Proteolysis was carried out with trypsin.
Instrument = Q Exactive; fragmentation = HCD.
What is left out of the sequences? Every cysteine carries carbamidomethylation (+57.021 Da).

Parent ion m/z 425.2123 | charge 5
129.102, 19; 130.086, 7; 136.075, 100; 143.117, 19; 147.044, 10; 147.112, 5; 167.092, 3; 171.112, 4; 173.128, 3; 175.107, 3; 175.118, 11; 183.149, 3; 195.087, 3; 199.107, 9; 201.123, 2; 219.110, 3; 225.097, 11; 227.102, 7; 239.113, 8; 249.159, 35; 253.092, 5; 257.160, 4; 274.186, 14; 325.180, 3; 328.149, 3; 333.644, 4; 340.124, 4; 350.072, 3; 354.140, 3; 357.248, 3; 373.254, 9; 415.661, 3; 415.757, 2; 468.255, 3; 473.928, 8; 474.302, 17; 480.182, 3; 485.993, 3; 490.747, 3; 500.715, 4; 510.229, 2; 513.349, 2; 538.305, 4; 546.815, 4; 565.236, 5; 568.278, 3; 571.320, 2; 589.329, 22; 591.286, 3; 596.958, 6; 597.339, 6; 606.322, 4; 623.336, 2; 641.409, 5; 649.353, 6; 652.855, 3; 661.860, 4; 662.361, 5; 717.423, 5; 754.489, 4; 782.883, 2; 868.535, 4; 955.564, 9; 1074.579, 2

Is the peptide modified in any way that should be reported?
No, none.

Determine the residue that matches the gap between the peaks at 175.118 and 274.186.
The distance between the peaks is 99.068, which fits the residue mass of valine (V), 99.068.

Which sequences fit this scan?
YGLSHDHTHDEIKDTVVR
Assignment confidence: 99%
Close rivals: none close

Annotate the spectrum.
Y immonium: 136.075
y5: 589.329
int(GL-28): 143.117
y4: 474.302
y2: 274.186
y1: 175.118
int(SH): 225.097
y3: 373.254
int(HT): 239.113
y15^3: 596.958
y6: 717.423
int(HD): 253.092
y10^2: 606.322
int(GL): 171.112
y2-17: 257.160
int(SHD): 340.124
int(DHT): 354.140
int(LS-28): 173.128
y5-18: 571.320
int(LS): 201.123
y7^2: 415.757
y9: 1074.579
y13^2: 782.883
Further peaks fit a co-eluting peptide: YIPETHSNLQRPIK/4 at m/z 424.74, with y1 147.112, y3 357.248, y4 513.349, y5 641.409, y6 754.489, y7 868.535, y8 955.564